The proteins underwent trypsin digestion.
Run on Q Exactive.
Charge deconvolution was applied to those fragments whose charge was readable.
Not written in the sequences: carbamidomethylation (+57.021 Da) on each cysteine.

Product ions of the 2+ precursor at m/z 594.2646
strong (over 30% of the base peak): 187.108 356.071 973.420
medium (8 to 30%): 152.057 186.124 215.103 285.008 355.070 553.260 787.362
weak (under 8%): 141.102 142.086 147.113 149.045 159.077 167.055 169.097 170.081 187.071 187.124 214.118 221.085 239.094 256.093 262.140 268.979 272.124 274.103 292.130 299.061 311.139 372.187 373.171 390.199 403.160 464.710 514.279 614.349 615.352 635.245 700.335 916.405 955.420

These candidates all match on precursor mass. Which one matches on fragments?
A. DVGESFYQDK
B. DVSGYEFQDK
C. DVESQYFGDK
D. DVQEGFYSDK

The answer is A. Compare the matched b and y ions: 10 for A, 5 for B, 4 for C and 4 for D.

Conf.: almost certain, 99%
Peak labels:
147.113: y1
159.077: int GE-CO
187.071: int GE
187.108: a2
215.103: b2
256.093: int GES-H2O
262.140: y2
272.124: b3
274.103: int GES
292.130: int YQ
311.139: int FY
372.187: y3-H2O
373.171: y3-NH3
390.199: y3
553.260: y4
700.335: y5
787.362: y6
916.405: y7
955.420: y8-H2O
973.420: y8